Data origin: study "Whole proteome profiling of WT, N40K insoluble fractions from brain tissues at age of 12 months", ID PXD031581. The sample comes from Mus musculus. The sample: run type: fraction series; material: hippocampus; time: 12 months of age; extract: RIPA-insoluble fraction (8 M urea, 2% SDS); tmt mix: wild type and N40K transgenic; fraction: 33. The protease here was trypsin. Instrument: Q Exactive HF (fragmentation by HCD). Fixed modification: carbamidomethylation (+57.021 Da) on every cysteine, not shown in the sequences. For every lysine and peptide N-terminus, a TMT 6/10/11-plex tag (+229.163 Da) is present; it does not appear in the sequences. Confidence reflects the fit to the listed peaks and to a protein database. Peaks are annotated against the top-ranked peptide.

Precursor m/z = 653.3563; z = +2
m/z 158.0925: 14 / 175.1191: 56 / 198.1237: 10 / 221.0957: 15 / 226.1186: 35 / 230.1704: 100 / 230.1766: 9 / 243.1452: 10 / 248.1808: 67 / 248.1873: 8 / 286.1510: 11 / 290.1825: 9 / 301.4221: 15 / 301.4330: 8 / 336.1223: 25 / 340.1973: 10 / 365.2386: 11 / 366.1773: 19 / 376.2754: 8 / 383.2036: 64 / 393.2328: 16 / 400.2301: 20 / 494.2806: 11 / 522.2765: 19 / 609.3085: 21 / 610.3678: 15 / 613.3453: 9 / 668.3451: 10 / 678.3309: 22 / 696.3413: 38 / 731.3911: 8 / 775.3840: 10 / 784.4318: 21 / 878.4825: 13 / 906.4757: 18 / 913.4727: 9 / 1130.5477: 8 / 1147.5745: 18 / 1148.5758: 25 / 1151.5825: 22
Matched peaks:
  230.17 intact tag
  383.20 y3-NH3
  175.12 y1
  696.34 b4
  226.12 int. PQ
  678.33 b4-H2O
  784.43 y7
  609.31 b3
  400.23 y3
  522.28 b2
  906.48 b6
  393.23 b1
  610.37 y5
  158.09 y1-NH3
  878.48 a6
  365.24 a1
  494.28 a2
  286.15 y2-NH3
  340.20 y6-H2O++
  668.35 a4
  775.38 b5-H2O
  198.12 int. PQ-CO
  913.47 y8
Sequence: YESSPLPQR, almost certain, 99%
Modified residues: only the fixed ones
Molecular formula: C55[13C]4H93N14[15N]O18
Monoisotopic mass: 1304.6928 Da
Error: +4.0 ppm
Explained intensity: 66%
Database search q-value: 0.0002
Organism: Mus musculus
Measured neutral mass: 1304.698 Da
Order not fixed by the main ion series: P5-L6, P7-Q8